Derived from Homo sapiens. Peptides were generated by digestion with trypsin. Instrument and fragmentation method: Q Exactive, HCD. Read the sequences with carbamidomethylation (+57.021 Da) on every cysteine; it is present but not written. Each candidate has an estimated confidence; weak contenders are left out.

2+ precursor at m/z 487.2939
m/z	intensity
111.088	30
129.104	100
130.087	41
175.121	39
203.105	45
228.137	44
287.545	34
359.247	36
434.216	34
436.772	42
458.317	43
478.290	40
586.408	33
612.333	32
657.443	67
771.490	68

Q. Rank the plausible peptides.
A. TTNAKVALR
Conf.: confident, 99%
Runners-up: none close

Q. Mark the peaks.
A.
771.490 → y7
657.443 → y6
203.105 → b2
458.317 → y4
436.772 → y8++
478.290 → precursor-H2O++
175.121 → y1
359.247 → y3
586.408 → y5